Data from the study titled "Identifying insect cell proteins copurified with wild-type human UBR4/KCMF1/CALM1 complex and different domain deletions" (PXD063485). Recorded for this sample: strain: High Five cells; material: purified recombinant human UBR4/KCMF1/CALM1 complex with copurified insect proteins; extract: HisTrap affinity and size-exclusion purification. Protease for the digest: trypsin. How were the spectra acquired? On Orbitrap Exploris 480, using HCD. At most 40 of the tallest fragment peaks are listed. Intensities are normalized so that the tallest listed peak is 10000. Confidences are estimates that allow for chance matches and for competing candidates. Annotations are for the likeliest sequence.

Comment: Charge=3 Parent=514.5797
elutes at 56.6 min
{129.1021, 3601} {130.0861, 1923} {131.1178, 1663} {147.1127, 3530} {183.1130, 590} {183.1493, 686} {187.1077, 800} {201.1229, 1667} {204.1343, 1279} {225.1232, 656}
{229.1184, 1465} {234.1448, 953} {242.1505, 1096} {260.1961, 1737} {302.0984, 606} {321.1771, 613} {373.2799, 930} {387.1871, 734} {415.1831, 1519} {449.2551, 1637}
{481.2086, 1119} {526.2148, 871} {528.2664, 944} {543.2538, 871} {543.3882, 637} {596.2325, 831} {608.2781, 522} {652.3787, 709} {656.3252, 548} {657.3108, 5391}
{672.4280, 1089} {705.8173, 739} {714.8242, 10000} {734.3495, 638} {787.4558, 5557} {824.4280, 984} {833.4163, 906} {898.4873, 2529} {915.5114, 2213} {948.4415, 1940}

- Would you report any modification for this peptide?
  Yes, the peptide carries carbamidomethylation on C10.

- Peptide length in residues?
  13 residues in total.

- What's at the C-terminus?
  K (lysine).

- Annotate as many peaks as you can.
  y1 +K at 147.11, y2 +S at 234.14, y3 +S at 321.18, y4 +C(+57.02) at 481.21, y5 +D at 596.23, y9++ at 543.25, y11++ +VE at 657.31, y12++ +D at 714.82, b2 +ID at 229.12, y1-H2O at 129.10, y1-NH3 at 130.09, y12-H2O++ at 705.82, a2 at 201.12, SV internal at 187.11

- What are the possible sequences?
  1) IDVERFSVDC(+57.02)SSK 0.99

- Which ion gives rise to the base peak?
  What appears at m/z 714.8242 is y12++, namely the last 12 residues (DVERFSVDCSSK), charge 2+.

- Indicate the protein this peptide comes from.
  Transcription elongation factor SPT6 (LOC113502227, A0A7E5WFP0), residues 1270 to 1282.

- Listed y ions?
  y1, y2, y3, y4, y5, y9, y11 and y12.

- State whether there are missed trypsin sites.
  1 found, after R5.